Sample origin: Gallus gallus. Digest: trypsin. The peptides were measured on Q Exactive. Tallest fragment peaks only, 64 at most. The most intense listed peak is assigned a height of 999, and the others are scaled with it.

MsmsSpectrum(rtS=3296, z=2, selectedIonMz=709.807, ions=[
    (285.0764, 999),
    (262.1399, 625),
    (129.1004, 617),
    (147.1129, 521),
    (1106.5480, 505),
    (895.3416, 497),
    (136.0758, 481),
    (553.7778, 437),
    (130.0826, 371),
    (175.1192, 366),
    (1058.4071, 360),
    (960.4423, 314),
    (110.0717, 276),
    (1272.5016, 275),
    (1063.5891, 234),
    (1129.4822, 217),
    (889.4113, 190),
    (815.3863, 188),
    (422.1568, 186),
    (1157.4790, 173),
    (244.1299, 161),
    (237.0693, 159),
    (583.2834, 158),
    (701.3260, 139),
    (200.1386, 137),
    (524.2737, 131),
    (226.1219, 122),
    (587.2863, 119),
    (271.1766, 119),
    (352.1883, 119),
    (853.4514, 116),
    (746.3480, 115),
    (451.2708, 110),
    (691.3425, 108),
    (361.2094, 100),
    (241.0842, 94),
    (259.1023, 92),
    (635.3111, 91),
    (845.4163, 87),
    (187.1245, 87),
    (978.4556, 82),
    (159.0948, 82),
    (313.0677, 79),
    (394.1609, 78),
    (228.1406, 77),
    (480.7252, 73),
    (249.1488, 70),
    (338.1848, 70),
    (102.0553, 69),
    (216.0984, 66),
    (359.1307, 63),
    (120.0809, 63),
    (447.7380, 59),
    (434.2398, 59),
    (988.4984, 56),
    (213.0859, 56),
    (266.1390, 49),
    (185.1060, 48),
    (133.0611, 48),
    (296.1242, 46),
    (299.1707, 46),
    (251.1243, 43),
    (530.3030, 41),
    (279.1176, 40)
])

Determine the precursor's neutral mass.
Mass (neutral) 1417.599 Da, computed as (m/z − 1.00728) × 2.

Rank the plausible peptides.
C[Methylthio]YPDRVDYVDK
Confidence in the match: 99%

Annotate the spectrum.
immonium Y 136.0758, y1 147.1129, internal-PD 213.0859, y2-H2O 244.1299, y2 262.1399, a2 285.0764, b2 313.0677, y3 361.2094, y7++ 447.7380, y4 524.2737, y9++ 553.7778, internal-PDRVD 583.2834, y10++ 635.3111, internal-PDRVDY 746.3480, b7 895.3416, b8 1058.4071, y9 1106.5480, a9 1129.4822, b9 1157.4790, b10 1272.5016

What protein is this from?
Vacuolar protein sorting-associated protein 35 (VPS35, A0A8V0ZWE2), residues 361 to 371 (shared; other genes: 1).

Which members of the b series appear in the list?
b2, b7, b8, b9 and b10.

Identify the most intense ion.
m/z 285.0764 is labelled a2, which refers to the first 2 residues (CY), charge 1+, minus CO.